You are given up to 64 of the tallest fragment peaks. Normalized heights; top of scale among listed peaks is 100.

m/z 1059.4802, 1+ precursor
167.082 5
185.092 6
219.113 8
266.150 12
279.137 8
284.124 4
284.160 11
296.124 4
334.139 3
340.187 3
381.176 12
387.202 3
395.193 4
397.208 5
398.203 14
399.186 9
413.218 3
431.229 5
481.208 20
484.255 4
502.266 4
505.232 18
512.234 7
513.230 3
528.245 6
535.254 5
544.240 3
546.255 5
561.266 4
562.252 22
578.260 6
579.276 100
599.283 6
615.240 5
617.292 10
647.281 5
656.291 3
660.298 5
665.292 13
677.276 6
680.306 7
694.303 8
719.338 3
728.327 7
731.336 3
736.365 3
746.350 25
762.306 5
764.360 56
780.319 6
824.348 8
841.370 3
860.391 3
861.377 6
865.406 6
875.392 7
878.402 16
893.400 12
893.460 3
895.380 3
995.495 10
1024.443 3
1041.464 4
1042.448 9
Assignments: y2 (296.12) | y3 (395.19) | y5 (579.28) | y6 (694.30) | y7 (841.37) | b2 (219.11) | b4 (481.21) | b5 (578.26) | b6 (665.29) | b7 (764.36) | b8 (878.40) | y5-H2O (561.27) | y5-NH3 (562.25) | y6-NH3 (677.28) | y7-NH3 (824.35) | y8-NH3 (895.38) | b6-H2O (647.28) | b7-H2O (746.35) | b8-H2O (860.39) | b8-NH3 (861.38) | a7 (736.37) | prec-H2O (1041.46) | prec-NH3 (1042.45) | internal-PS-H2O (167.08) | internal-PS (185.09) | internal-PSV-H2O (266.15) | internal-PSV (284.16) | internal-AFD (334.14) | internal-PSVN (398.20) | internal-DPSV (399.19)
Ranked matches: {"FAFDPSVNY": "99%"}
Mods: none | Calculated mass: 1058.4709 Da | Matched intensity: 67% | Bonds covered: 7 of 8 | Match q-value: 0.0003 | Source protein: E3 ubiquitin-protein ligase TRIM22 (TRIM22, Q8IYM9) | Taxon: Homo sapiens | Measured neutral mass: 1058.473 Da

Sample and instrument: Species listed for the study: Homo sapiens and Human immunodeficiency virus 1. Sample details: strain: CD4.221-C*12:02; material: B lymphoblastoid cells; treatment: HIV-1 NL4-3 PolV472A infection; genotype: virus Pol V472A mutant; time: 3 days post infection; extract: HLA class I peptides (W6/32 immunoprecipitation); fraction: even fraction pool. No protease was used to prepare these peptides. The mass spectrometer used for acquisition was Q Exactive HF.